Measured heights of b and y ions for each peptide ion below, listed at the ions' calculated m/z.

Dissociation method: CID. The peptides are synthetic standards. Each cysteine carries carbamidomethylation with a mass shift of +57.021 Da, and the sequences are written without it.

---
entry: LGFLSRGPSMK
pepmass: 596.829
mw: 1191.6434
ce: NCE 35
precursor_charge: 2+
mz_array: [171.113, 260.133, 278.153, 318.181, 338.184, 365.185, 366.214, 381.700, 414.740, 431.265, 438.242, 458.256, 462.238, 511.776, 518.297, 519.260, 523.776, 540.287, 674.398, 675.361, 731.420, 762.393, 828.473, 875.477, 915.505, 1022.545, 1046.545, 1079.567]
intensity_array: [1, 16, 10, 28, 1, 3, 1, 3, 1, 4, 22, 4, 10, 72, 3, 27, 5, 100, 28, 26, 12, 79, 4, 38, 30, 8, 67, 8]
ion: ["b2", "y5++", "y2", "b3", "y6++", "y3", "b7++", "y7++", "b8++", "b4", "y8++", "b9++", "y4", "y9++", "b5", "y5", "b10++", "y10++", "b6", "y6", "b7", "y7", "b8", "y8", "b9", "y9", "b10", "y10"]

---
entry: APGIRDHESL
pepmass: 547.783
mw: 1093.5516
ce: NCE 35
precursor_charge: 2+
mz_array: [169.097, 219.134, 226.119, 248.156, 339.203, 348.177, 374.198, 435.227, 438.720, 463.738, 482.236, 485.235, 495.304, 512.265, 600.262, 610.331, 747.390, 756.363, 869.448, 876.432, 926.469, 963.464, 1023.522]
intensity_array: [1, 3, 1, 1, 3, 2, 7, 4, 63, 13, 100, 5, 4, 36, 1, 6, 15, 5, 1, 8, 6, 1, 1]
ion: ["b2", "y2", "b3", "b5++", "b4", "y3", "b7++", "y7++", "b8++", "y8++", "b9++", "y4", "b5", "y9++", "y5", "b6", "b7", "y6", "y7", "b8", "y8", "b9", "y9"]

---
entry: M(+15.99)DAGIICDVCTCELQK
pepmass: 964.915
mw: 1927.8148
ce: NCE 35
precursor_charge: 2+
mz_array: [275.171, 334.107, 388.255, 391.128, 504.212, 517.298, 519.241, 617.296, 656.770, 677.329, 713.312, 769.854, 777.327, 778.376, 798.365, 833.883, 891.397, 892.354, 938.407, 991.422, 1037.475, 1151.453, 1152.502, 1252.501, 1312.533, 1412.531, 1425.617, 1538.701, 1541.574, 1595.723, 1654.658, 1666.760, 1781.787, 1782.717]
intensity_array: [1, 5, 3, 6, 19, 4, 1, 12, 1, 13, 5, 1, 7, 17, 3, 8, 1, 9, 48, 12, 19, 7, 32, 4, 100, 2, 93, 6, 5, 15, 6, 2, 1, 5]
ion: ["y2", "b3", "y3", "b4", "b5", "y4", "y8++", "b6", "y10++", "y5", "y11++", "y12++", "b7", "y6", "y13++", "y14++", "y15++", "b8", "y7", "b9", "y8", "b10", "y9", "b11", "y10", "b12", "y11", "y12", "b13", "y13", "b14", "y14", "y15", "b15"]

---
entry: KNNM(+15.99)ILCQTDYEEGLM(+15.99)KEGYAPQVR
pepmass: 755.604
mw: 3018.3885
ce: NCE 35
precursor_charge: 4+
mz_array: [243.145, 250.153, 274.187, 285.672, 309.157, 349.858, 357.188, 365.699, 367.203, 395.714, 398.869, 402.246, 445.715, 455.571, 460.235, 498.585, 499.299, 504.223, 509.744, 524.283, 541.600, 560.268, 570.336, 595.954, 597.800, 617.308, 617.781, 634.296, 654.342, 667.979, 682.853, 699.313, 700.985, 710.665, 730.392, 733.399, 743.999, 747.375, 790.421, 801.703, 811.896, 817.361, 828.356, 839.398, 841.040, 856.866, 873.391, 888.410, 890.422, 893.427, 913.408, 916.077, 919.463, 926.424, 950.941, 964.438, 986.926, 1001.465, 1018.481, 1047.558, 1050.974, 1065.494, 1115.495, 1119.529, 1144.006, 1145.509, 1194.594, 1202.051, 1225.537, 1234.555, 1258.593, 1261.056, 1307.678, 1309.582, 1364.699, 1373.611, 1397.619, 1446.154, 1526.661, 1900.875]
intensity_array: [1, 4, 2, 3, 1, 1, 2, 2, 4, 2, 1, 4, 4, 1, 1, 3, 100, 3, 4, 5, 2, 11, 30, 8, 6, 21, 21, 3, 9, 7, 22, 17, 17, 4, 27, 38, 21, 25, 30, 14, 23, 58, 16, 4, 77, 8, 5, 4, 9, 28, 10, 3, 6, 6, 32, 5, 16, 21, 5, 5, 5, 8, 15, 3, 60, 37, 1, 1, 15, 2, 1, 8, 1, 1, 1, 1, 1, 1, 1, 1]
ion: ["b2", "y4++", "y2", "y5++", "b5++", "y9+++", "b3", "b6++", "y6++", "y7++", "y10+++", "y3", "b7++", "y12+++", "y8++", "y13+++", "y4", "b4", "b8++", "y9++", "y14+++", "b9++", "y5", "y15+++", "y10++", "b5", "b10++", "y16+++", "y11++", "y17+++", "y12++", "b11++", "b17+++", "y18+++", "b6", "y6", "b18+++", "y13++", "y7", "y20+++", "y14++", "b20+++", "b13++", "y21+++", "b21+++", "b14++", "b22+++", "y22+++", "b7", "y15++", "b15++", "b23+++", "y8", "y23+++", "y16++", "y24+++", "b16++", "y17++", "b8", "y9", "b17++", "y18++", "b18++", "b9", "b19++", "y19++", "y10", "y20++", "b20++", "b10", "y21++", "b21++", "y11", "b22++", "y12", "b23++", "b11", "y24++", "b12", "y16"]

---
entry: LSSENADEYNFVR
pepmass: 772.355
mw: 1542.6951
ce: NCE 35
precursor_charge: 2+
mz_array: [274.187, 288.155, 414.206, 417.198, 421.256, 507.238, 531.241, 535.299, 602.278, 628.781, 698.362, 715.813, 717.305, 827.405, 846.348, 942.432, 1009.411, 1013.469, 1123.454, 1127.512, 1256.554, 1270.522, 1343.586, 1369.591, 1430.618]
intensity_array: [9, 1, 1, 4, 21, 1, 6, 42, 10, 4, 56, 5, 13, 39, 8, 100, 8, 47, 6, 46, 9, 5, 11, 8, 2]
ion: ["y2", "b3", "y6++", "b4", "y3", "y8++", "b5", "y4", "b6", "y10++", "y5", "y12++", "b7", "y6", "b8", "y7", "b9", "y8", "b10", "y9", "y10", "b11", "y11", "b12", "y12"]

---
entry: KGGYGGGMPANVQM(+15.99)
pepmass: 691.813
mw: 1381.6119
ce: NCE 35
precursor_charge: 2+
mz_array: [243.145, 289.140, 294.112, 354.660, 393.180, 403.187, 406.208, 463.230, 495.727, 507.223, 520.251, 545.261, 577.273, 578.260, 609.290, 675.313, 708.313, 805.366, 806.354, 863.375, 876.403, 920.396, 977.418, 990.446, 1089.515, 1140.481, 1197.503, 1217.573, 1254.524]
intensity_array: [1, 1, 16, 1, 7, 1, 3, 4, 3, 8, 2, 11, 4, 2, 10, 73, 100, 2, 3, 2, 18, 2, 4, 19, 64, 1, 1, 29, 1]
ion: ["b3", "b7++", "y2", "b8++", "y3", "b9++", "b4", "b5", "b11++", "y4", "b6", "b12++", "b7", "y5", "b13++", "y6", "b8", "b9", "y7", "y8", "b10", "y9", "y10", "b11", "b12", "y11", "y12", "b13", "y13"]

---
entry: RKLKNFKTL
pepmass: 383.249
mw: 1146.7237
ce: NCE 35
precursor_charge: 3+
mz_array: [132.102, 143.105, 181.126, 199.647, 233.150, 263.695, 285.203, 311.682, 320.716, 361.245, 375.729, 394.250, 398.287, 432.271, 458.298, 496.319, 508.822, 526.382, 622.356, 640.425, 750.451, 787.494, 863.535, 915.589]
intensity_array: [7, 1, 1, 1, 8, 26, 3, 10, 3, 2, 1, 6, 4, 1, 100, 1, 21, 4, 6, 1, 1, 4, 1, 1]
ion: ["y1", "b2++", "y3++", "b3++", "y2", "b4++", "b2", "y5++", "b5++", "y3", "y6++", "b6++", "b3", "y7++", "b7++", "y8++", "b8++", "b4", "y5", "b5", "y6", "b6", "y7", "b7"]

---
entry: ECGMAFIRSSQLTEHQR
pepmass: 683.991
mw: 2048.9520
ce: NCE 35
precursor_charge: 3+
mz_array: [220.622, 285.143, 290.081, 303.178, 335.667, 347.102, 392.209, 440.236, 456.238, 478.142, 483.220, 543.270, 549.180, 569.279, 570.252, 621.321, 634.282, 670.327, 677.863, 696.248, 741.347, 751.397, 783.411, 786.916, 805.869, 809.332, 852.436, 874.398, 880.947, 911.469, 938.427, 960.962, 965.433, 998.501, 1052.465, 1085.533, 1139.497, 1267.556, 1380.640]
intensity_array: [2, 2, 3, 7, 6, 3, 7, 16, 7, 4, 5, 8, 7, 23, 20, 32, 19, 60, 100, 4, 3, 60, 21, 88, 8, 4, 8, 7, 95, 10, 12, 7, 2, 2, 2, 4, 4, 1, 1]
ion: ["y3++", "y4++", "b2", "y2", "y5++", "b3", "y6++", "y3", "y7++", "b4", "b8++", "y9++", "b5", "y4", "b10++", "y10++", "b11++", "y5", "y11++", "b6", "b13++", "y12++", "y6", "y13++", "b14++", "b7", "y14++", "b15++", "y15++", "y7", "b16++", "y16++", "b8", "y8", "b9", "y9", "b10", "b11", "b12"]

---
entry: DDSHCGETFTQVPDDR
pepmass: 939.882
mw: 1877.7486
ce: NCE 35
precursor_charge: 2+
mz_array: [290.146, 318.093, 405.173, 455.152, 489.238, 502.226, 525.185, 575.709, 601.294, 604.283, 615.183, 672.204, 689.272, 712.809, 729.353, 737.799, 781.339, 795.312, 801.247, 824.855, 830.400, 882.368, 902.294, 977.469, 1049.363, 1078.516, 1150.411, 1207.559, 1264.580, 1278.469, 1377.538, 1424.611, 1474.590, 1561.670, 1589.617, 1704.644]
intensity_array: [21, 1, 2, 6, 1, 74, 1, 1, 22, 1, 9, 4, 1, 1, 11, 1, 17, 1, 16, 63, 25, 21, 7, 15, 13, 30, 7, 6, 33, 22, 100, 27, 2, 1, 19, 10]
ion: ["y2", "b3", "y3", "b4", "y8++", "y4", "b9++", "b10++", "y5", "y10++", "b5", "b6", "b12++", "y12++", "y6", "b13++", "y13++", "b14++", "b7", "y14++", "y7", "y15++", "b8", "y8", "b9", "y9", "b10", "y10", "y11", "b11", "b12", "y12", "b13", "y13", "b14", "b15"]

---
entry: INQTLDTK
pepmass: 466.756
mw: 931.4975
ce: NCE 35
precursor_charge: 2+
mz_array: [147.113, 228.134, 248.160, 289.163, 353.193, 356.193, 363.187, 410.214, 457.241, 476.271, 570.325, 577.319, 685.352, 705.378, 786.399, 819.421]
intensity_array: [3, 7, 4, 1, 3, 4, 5, 9, 100, 3, 2, 7, 5, 35, 9, 4]
ion: ["y1", "b2", "y2", "y5++", "y6++", "b3", "y3", "y7++", "b4", "y4", "b5", "y5", "b6", "y6", "b7", "y7"]